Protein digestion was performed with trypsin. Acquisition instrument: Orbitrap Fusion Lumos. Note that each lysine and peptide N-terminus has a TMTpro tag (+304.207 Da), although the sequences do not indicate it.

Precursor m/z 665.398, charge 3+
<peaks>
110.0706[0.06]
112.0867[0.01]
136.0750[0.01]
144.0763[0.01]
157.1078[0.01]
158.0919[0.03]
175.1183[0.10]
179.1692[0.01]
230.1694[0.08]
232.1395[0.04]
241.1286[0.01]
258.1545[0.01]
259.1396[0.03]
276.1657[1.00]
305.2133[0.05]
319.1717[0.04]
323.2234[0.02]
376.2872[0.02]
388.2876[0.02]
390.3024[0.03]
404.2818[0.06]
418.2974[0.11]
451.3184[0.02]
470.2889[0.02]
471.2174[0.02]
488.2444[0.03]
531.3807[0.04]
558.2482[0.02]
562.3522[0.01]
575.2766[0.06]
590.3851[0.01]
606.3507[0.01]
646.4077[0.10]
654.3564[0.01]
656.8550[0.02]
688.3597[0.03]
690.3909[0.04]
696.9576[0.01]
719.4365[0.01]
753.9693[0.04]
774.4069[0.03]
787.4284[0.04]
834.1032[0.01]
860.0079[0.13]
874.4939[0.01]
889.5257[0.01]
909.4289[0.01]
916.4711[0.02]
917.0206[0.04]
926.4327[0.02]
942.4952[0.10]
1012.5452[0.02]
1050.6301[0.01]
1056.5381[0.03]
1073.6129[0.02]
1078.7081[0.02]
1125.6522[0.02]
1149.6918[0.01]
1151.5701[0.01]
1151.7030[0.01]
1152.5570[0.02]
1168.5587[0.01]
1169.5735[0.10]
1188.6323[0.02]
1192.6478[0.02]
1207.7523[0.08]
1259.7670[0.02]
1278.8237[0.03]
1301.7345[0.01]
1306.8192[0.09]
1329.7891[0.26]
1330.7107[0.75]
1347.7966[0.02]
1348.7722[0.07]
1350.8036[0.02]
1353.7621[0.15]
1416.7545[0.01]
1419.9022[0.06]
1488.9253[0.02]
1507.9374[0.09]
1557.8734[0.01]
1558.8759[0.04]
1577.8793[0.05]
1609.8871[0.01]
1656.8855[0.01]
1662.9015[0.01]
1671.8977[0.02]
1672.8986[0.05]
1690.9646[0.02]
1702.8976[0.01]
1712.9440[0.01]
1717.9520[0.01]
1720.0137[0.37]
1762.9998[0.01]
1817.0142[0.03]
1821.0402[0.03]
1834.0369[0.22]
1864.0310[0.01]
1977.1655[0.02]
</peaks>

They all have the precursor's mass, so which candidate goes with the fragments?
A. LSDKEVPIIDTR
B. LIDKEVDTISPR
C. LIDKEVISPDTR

C, namely LIDKEVISPDTR. b and y ions with a match: 4 for A, 11 for B and 17 for C.

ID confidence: very strong
Labelled peaks:
112.0867	Imm-R-17
157.1078	y1-18
158.0919	y1-17
175.1183	y1
258.1545	y2-18
259.1396	y2-17
276.1657	y2
305.2133	whole tag
390.3024	a1
418.2974	b1
471.2174	y4-17
488.2444	y4
531.3807	b2
558.2482	y5-17
575.2766	y5
646.4077	b3
688.3597	y6
753.9693	b8^2+
787.4284	y7
860.0079	b10^2+
916.4711	y8
1078.7081	b4
1207.7523	b5
1278.8237	a6
1306.8192	b6
1348.7722	y9
1419.9022	b7
1488.9253	b8-18
1558.8759	y11-18